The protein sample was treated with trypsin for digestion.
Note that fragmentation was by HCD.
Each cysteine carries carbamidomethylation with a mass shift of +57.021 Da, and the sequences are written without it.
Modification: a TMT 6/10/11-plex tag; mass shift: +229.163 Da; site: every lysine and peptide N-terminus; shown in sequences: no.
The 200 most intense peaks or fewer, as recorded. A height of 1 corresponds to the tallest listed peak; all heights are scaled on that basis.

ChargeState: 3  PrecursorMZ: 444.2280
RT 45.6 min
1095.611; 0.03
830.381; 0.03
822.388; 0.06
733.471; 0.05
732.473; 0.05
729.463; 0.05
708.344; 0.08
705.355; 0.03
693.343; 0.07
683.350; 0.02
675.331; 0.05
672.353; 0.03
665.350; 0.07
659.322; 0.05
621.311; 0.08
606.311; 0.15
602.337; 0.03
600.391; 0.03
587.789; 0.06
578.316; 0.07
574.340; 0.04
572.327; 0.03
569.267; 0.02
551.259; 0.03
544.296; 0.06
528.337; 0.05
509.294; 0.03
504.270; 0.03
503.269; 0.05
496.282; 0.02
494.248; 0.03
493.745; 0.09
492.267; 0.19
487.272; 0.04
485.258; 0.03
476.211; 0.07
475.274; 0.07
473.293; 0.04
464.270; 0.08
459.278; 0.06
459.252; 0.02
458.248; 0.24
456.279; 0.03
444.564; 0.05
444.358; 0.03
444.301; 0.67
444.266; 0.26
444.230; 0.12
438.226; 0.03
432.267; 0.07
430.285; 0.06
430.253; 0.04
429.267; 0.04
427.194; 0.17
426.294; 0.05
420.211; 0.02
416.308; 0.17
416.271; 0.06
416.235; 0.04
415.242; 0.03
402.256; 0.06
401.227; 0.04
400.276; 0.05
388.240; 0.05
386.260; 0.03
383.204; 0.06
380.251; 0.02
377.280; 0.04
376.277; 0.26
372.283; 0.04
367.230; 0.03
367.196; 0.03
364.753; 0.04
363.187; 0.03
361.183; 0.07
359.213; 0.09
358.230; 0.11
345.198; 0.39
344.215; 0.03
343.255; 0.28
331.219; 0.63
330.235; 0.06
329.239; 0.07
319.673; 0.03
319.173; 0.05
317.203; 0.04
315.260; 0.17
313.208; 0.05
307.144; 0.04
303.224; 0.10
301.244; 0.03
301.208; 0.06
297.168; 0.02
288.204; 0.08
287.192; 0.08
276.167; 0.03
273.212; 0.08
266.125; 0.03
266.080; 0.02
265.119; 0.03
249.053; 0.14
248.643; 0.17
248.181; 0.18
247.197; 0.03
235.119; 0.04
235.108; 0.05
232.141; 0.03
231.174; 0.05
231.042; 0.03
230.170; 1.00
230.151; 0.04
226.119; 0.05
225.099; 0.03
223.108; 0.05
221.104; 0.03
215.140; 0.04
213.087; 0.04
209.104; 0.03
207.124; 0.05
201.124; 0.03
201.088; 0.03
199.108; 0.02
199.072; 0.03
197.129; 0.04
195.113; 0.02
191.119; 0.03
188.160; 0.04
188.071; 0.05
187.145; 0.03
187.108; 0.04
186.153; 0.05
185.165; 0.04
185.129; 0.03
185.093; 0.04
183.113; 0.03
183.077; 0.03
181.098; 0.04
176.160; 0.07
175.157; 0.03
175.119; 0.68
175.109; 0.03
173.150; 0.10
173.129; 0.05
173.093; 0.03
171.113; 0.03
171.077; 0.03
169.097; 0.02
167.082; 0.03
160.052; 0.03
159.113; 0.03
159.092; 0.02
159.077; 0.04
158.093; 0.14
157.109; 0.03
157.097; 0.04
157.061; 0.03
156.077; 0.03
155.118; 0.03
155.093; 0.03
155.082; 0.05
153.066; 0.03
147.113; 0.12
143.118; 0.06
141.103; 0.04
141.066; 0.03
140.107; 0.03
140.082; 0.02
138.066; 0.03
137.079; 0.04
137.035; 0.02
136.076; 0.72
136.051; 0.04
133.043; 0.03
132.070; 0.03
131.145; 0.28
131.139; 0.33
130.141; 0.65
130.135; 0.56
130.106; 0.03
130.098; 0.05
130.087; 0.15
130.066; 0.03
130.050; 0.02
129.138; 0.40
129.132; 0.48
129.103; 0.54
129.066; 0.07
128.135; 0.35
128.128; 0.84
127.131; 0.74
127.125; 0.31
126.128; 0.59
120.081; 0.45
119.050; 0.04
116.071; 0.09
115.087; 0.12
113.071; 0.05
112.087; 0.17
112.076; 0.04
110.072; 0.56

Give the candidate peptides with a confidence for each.
DFNSYGSRR [99%]

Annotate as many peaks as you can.
- imm(R-NH3), 112.087
- imm(F), 120.081
- reporter, 126.128
- reporter, 127.125
- reporter, 127.131
- reporter, 128.128
- reporter, 128.135
- reporter, 129.132
- reporter, 129.138
- reporter, 130.135
- reporter, 130.141
- reporter, 131.139
- reporter, 131.145
- imm(Y), 136.076
- imm(Y) iso1, 137.079
- y1-H2O, 157.109
- y1-NH3, 158.093
- y1, 175.119
- cleaved tag, 230.170
- cleaved tag iso1, 231.174
- y2-H2O, 313.208
- a1, 317.203
- y2, 331.219
- b1, 345.198
- y6++, 363.187
- y3-NH3, 401.227
- y7++, 420.211
- precursor-H2O+++, 438.226
- precursor+++, 444.230
- y4-NH3, 458.248
- y4-NH3 iso1, 459.252
- a2, 464.270
- y4, 475.274
- b2, 492.267
- y8++, 493.745
- y8++ iso1, 494.248
- a3, 578.316
- b3, 606.311
- y5-NH3, 621.311
- a4, 665.350
- b4-H2O, 675.331
- b4, 693.343
- y6-NH3, 708.344
- y7-NH3, 822.388

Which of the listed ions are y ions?
y1, y2, y4, y6, y7 and y8.

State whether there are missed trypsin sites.
Total missed: 1 (after R8).